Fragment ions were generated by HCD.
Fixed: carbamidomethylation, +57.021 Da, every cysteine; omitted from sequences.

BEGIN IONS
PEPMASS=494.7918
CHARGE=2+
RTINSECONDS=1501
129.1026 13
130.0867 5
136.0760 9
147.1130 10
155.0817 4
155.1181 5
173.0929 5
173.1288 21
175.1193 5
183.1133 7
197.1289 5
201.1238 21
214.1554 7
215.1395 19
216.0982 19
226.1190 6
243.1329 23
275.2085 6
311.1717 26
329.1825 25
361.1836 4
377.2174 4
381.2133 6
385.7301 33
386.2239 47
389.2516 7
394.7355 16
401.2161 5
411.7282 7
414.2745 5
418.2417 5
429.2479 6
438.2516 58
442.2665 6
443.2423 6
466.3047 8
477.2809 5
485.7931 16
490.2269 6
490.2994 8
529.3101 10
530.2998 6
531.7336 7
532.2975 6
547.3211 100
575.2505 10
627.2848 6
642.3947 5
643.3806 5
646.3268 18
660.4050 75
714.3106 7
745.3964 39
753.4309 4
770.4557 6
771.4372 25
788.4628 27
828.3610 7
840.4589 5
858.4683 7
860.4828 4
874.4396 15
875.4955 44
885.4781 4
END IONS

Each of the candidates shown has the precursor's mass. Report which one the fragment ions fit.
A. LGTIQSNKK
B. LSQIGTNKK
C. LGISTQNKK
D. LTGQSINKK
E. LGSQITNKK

B fits best. Matching b and y ions: 5 for A, 13 for B, 5 for C, 6 for D and 6 for E.

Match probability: 99%
Matched peaks: 129.1026 y1-H2O, 130.0867 y1-NH3, 147.1130 y1, 173.1288 a2, 183.1133 b2-H2O, 201.1238 b2, 216.0982 internal SQ, 275.2085 y2, 311.1717 b3-H2O, 329.1825 b3, 385.7301 y7-H2O 2+, 386.2239 y7-NH3 2+, 389.2516 y3, 394.7355 y7 2+, 401.2161 internal GTNK, 414.2745 a4, 429.2479 y8-H2O 2+, 438.2516 y8 2+, 442.2665 b4, 485.7931 precursor-H2O 2+, 490.2994 y4, 529.3101 y5-H2O, 530.2998 y5-NH3, 547.3211 y5, 642.3947 y6-H2O, 643.3806 y6-NH3, 660.4050 y6, 770.4557 y7-H2O, 771.4372 y7-NH3, 788.4628 y7, 858.4683 y8-NH3, 875.4955 y8